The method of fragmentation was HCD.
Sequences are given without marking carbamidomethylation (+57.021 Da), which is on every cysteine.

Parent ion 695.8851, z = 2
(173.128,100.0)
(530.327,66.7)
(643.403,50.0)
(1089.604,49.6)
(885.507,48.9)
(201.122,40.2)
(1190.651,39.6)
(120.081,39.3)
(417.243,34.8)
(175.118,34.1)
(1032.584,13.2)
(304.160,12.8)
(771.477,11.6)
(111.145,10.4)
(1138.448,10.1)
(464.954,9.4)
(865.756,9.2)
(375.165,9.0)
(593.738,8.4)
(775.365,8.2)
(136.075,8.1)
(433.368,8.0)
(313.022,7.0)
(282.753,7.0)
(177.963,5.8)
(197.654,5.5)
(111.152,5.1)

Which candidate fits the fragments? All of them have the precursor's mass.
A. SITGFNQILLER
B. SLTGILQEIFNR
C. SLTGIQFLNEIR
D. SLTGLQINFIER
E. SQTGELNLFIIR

The answer is A. The counts of b and y ions that match are 11 for A, 5 for B, 6 for C, 7 for D and 1 for E.

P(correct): 99%
Peak labels: [(120.08, "immonium F"), (173.13, "a2"), (175.12, "y1"), (201.12, "b2"), (304.16, "y2"), (417.24, "y3"), (530.33, "y4"), (643.40, "y5"), (771.48, "y6"), (885.51, "y7"), (1032.58, "y8"), (1089.60, "y9"), (1190.65, "y10")]